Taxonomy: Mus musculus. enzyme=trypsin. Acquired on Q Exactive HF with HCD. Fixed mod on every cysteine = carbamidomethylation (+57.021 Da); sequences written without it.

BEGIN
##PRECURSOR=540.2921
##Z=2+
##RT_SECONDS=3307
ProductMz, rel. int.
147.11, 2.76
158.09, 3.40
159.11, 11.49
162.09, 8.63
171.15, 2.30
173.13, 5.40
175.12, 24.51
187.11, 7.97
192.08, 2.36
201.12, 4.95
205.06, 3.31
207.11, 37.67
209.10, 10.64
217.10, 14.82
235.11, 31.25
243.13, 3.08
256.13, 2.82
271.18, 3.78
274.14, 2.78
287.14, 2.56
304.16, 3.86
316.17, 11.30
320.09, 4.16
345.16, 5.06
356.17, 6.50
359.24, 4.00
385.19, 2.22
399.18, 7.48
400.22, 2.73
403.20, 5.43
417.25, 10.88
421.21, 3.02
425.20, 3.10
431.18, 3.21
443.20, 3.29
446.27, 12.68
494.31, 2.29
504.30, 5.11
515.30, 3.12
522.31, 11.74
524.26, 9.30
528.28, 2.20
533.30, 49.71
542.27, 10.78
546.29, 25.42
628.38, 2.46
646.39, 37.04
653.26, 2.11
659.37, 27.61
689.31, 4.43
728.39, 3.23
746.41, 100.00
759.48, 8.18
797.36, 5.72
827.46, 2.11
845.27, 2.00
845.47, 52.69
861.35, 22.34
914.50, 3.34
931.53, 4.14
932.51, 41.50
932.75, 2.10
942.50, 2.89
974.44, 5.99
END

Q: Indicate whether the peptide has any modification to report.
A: None to report.

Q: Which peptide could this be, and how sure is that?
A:
#1 FSVSIELER, probability 99%

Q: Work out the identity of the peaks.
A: {"175.12": "y1", "304.16": "y2", "417.25": "y3", "546.29": "y4", "659.37": "y5", "746.41": "y6", "845.47": "y7", "932.51": "y8", "235.11": "b2", "421.21": "b4", "158.09": "y1-NH3", "287.14": "y2-NH3", "400.22": "y3-NH3", "528.28": "y4-H2O", "728.39": "y6-H2O", "827.46": "y7-H2O", "914.50": "y8-H2O", "217.10": "b2-H2O", "316.17": "b3-H2O", "403.20": "b4-H2O", "207.11": "a2", "159.11": "internal-SV-CO", "173.13": "internal-SI-CO", "187.11": "internal-SV", "201.12": "internal-SI", "243.13": "internal-IE", "256.13": "internal-SVS-H2O", "274.14": "internal-SVS"}

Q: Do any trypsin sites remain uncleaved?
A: Missed sites: 0.